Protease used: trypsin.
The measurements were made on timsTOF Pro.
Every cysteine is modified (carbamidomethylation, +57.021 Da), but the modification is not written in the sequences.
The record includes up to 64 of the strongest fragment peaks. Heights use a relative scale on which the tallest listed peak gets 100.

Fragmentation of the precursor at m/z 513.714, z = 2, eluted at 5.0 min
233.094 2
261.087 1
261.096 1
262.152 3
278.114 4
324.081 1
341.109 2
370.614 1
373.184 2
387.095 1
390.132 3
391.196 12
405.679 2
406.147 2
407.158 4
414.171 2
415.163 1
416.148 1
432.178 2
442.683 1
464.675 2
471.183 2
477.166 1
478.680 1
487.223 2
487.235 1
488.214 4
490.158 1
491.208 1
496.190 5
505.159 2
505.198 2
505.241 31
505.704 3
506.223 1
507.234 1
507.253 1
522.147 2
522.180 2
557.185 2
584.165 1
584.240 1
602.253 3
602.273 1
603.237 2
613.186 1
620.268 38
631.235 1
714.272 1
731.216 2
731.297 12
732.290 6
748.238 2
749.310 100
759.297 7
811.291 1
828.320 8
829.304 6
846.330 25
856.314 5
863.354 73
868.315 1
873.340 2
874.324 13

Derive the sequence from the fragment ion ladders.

Precursor m/z 513.714, charge 2+, neutral mass 1025.413 Da.

y ladder, read from the C-terminal end, beginning with water plus a proton (19.018):
y2 262.152: +243.134 = a gap that could be D + K, or R + S
y3 391.196: +129.044 = E
y4 505.241: +114.045 = N
y5 620.268: +115.027 = D
y6 749.310: +129.042 = E
y7 863.354: +114.044 = N
What is left from the last y ion to MH+: 163.07 = Y

b ions in order from the N-terminus, measured from a proton (1.007):
b2 278.114: +277.107 = a gap that could be N + Y
b3 407.158: +129.044 = E
b4 522.180: +115.022 = D

Result: YNEDNE<gap 243.134>, incomplete where a mass is shown.

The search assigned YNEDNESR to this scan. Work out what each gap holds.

243.134: SR, 243.133 by calculation
Its calculated mass is 1025.405 Da, and the precursor gives 1025.413.

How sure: 99%
Peaks accounted for: 261.09 -> b2-NH3; 262.15 -> y2; 278.11 -> b2; 373.18 -> y3-H2O; 390.13 -> b3-NH3; 391.20 -> y3; 407.16 -> b3; 432.18 -> y7^2; 487.22 -> y4-H2O; 488.21 -> y4-NH3; 505.16 -> b4-NH3; 505.20 -> prec-NH3^2; 505.24 -> y4; 522.18 -> b4; 602.25 -> y5-H2O; 603.24 -> y5-NH3; 620.27 -> y5; 731.30 -> y6-H2O; 732.29 -> y6-NH3; 748.24 -> b6-NH3; 749.31 -> y6; 846.33 -> y7-NH3; 863.35 -> y7